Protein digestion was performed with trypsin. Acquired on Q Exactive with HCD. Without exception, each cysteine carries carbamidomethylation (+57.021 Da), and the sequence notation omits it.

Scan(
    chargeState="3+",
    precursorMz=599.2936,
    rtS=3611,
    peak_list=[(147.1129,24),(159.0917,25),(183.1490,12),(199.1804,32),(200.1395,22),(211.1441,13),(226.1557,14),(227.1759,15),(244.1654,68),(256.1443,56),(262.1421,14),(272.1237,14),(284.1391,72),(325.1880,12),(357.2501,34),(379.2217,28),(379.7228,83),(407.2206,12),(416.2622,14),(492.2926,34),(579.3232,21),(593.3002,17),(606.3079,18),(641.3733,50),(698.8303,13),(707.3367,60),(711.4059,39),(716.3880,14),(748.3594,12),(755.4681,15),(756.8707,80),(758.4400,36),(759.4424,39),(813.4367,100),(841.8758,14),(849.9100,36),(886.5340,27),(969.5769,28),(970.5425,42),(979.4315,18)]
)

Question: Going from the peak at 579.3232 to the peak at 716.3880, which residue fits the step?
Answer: The distance between the peaks is 137.0648, which fits the residue mass of histidine (H), 137.0589.

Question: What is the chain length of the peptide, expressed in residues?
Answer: It has 15 residues.

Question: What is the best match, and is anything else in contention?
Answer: PWVSDFNHPHYLAGR
Conf.: confident

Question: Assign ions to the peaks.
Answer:
mz,ion
416.2622,y4
579.3232,y5 +Y
716.3880,y6 +H
813.4367,y7 +P
407.2206,y7^2
606.3079,y10^2 +FNH
707.3367,y12^2 +SD
756.8707,y13^2 +V
849.9100,y14^2 +W
284.1391,b2 +PW
698.8303,y12-NH3^2
748.3594,y13-NH3^2
256.1443,a2
159.0917,Imm-W